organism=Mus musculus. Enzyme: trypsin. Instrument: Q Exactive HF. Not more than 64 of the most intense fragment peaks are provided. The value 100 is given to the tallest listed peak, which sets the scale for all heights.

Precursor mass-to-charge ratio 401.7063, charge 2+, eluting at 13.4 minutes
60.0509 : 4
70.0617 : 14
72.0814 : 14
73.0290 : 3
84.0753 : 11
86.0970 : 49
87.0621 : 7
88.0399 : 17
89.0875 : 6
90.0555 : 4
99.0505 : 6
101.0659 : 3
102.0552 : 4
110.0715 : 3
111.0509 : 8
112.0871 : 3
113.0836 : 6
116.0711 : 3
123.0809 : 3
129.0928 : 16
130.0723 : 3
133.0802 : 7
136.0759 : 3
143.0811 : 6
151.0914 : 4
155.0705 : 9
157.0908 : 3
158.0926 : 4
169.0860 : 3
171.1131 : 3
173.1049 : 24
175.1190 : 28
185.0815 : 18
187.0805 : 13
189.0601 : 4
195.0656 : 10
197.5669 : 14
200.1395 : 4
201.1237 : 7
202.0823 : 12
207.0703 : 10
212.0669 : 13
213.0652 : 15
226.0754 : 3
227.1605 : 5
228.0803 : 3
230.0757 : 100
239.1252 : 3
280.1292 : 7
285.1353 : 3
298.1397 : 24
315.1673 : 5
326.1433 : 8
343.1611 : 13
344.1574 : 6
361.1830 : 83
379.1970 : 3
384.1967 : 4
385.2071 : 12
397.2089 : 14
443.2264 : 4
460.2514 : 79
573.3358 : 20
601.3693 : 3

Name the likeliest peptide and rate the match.
DNIVGER
Confidence: 0.85
Close rivals: something unlisted (0.15)

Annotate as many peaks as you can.
imm(V) (72.0814), imm(L/I) (86.0970), a1 (88.0399), imm(E) (102.0552), imm(R-NH3) (112.0871), y1-NH3 (158.0926), y1 (175.1190), a2 (202.0823), b2-H2O (212.0669), b2 (230.0757), a3 (315.1673), b3 (343.1611), y3-NH3 (344.1574), y3 (361.1830), y4-NH3 (443.2264), y4 (460.2514), y5 (573.3358)

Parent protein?
Keratin, type II cytoskeletal 6B (KRT6B, P04259, Homo sapiens), residues 226 to 232.

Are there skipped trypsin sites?
The peptide contains none.